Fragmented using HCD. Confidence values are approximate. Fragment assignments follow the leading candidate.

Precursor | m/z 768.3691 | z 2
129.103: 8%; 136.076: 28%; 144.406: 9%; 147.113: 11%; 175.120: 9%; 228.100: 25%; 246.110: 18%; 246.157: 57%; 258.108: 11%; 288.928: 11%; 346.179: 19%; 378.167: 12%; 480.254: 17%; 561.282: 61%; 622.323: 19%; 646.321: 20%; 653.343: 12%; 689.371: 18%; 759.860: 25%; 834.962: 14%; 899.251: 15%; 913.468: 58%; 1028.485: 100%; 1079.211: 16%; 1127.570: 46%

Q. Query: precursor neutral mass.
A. 1534.724 Da, i.e. (m/z − 1.00728) × 2.

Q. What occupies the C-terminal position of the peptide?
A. R = arginine.

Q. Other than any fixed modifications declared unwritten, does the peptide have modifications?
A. Nope.

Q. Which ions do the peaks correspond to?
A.
175.120: y1
246.157: y2
561.282: y4
689.371: y5
913.468: y7
1028.485: y8
1127.570: y9
246.110: b3
228.100: b3-H2O
759.860: precursor-NH3 2+
378.167: int(YVD)
136.076: imm(Y)

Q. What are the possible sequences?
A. SSAYVDSHKWEAR
Assignment confidence: 99%